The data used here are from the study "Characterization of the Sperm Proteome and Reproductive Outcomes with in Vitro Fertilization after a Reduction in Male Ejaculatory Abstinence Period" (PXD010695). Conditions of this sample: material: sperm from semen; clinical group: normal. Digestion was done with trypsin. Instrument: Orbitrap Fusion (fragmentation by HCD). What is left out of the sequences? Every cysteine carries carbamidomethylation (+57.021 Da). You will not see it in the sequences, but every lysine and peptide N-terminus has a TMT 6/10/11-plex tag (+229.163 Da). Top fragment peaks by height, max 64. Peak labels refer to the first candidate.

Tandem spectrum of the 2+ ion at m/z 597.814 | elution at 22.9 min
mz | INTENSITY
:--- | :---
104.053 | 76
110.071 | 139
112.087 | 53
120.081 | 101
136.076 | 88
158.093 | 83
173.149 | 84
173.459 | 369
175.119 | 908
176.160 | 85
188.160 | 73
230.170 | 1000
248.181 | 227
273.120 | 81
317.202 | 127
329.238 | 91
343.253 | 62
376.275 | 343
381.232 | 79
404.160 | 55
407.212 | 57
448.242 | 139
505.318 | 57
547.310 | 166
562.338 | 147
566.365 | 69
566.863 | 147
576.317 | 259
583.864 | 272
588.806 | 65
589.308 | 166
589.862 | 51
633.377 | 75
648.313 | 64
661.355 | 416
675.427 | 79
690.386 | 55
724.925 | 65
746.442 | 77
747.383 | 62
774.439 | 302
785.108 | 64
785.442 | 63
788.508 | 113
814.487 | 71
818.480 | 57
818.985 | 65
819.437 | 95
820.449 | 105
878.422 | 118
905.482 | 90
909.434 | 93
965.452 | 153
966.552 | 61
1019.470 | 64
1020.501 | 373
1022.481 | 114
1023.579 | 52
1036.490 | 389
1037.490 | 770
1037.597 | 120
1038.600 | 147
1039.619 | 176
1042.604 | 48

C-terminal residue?
Arginine, i.e. R.

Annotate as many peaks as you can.
  175.119 y1
  648.313 y5
  747.383 y6
  878.422 y7
  317.202 b1
  448.242 b2
  547.310 b3
  661.355 b4
  774.439 b5
  905.482 b6
  1020.501 b7
  158.093 y1-NH3
  273.120 y2-NH3
  404.160 y3-NH3
  746.442 a5
  588.806 precursor-H2O^2+
  104.053 imm. M
  112.087 imm. R-NH3
  230.170 intact tag

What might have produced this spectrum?
SMVNLMDR
Chance of being right: 0.99